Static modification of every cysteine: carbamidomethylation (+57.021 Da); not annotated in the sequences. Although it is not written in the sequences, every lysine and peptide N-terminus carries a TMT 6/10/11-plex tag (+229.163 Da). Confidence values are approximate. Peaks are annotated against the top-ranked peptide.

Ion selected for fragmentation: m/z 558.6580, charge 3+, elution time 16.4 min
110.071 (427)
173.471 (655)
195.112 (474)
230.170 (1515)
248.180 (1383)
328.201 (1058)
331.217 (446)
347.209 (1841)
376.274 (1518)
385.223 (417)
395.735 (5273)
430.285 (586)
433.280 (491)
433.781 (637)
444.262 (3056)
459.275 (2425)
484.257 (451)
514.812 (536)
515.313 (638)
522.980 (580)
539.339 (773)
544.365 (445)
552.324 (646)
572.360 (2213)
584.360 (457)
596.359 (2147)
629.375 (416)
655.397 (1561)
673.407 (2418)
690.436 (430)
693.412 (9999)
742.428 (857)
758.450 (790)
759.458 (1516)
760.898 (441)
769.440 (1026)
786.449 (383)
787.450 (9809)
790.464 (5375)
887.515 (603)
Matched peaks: 376.274 (y1 +K), 539.339 (y2 +Y), 596.359 (y3 +G), 693.412 (y4 +P), 347.209 (y4++), 790.464 (y5 +P), 395.735 (y5++), 887.515 (y6 +P), 444.262 (y6++), 331.217 (b1 +T), 459.275 (b2 +Q), 572.360 (b3 +L), 673.407 (b4 +T), 787.450 (b5 +N), 655.397 (b4-H2O), 769.440 (b5-H2O), 544.365 (a3), 759.458 (a5), 195.112 (internal PP), 230.170 (whole tag)
ID: TQLTNPPPGYK
Est. probability: 99%
Elemental formula: C71[13C]8H126N16[15N]2O21
Monoisotopic mass: 1672.9554 Da
Share of listed intensity explained: 82%
Backbone bonds with an ion: 10 of 10
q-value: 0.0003
Protein match: Replication factor C subunit 2 (CTHT_0009490, G0S0C1)
Position in protein: 125-135
Organism: Chaetomium thermophilum
Observed mass: 1672.952 Da
Order taken from the database: none

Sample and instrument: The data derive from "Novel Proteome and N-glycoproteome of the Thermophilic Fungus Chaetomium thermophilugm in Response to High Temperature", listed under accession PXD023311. The material is from Thermochaetoides thermophila. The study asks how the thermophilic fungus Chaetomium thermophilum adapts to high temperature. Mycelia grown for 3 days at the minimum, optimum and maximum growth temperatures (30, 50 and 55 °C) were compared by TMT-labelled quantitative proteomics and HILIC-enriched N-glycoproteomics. Sample conditions: strain: CGMCC 3.17990; material: mycelium; medium: CCM medium; time: 3 days growth; temperature: 30, 50 and 55 °C mixed in one TMT set; fraction: 17. Proteins were proteolysed with trypsin. Run on Q Exactive Plus, fragmented with HCD.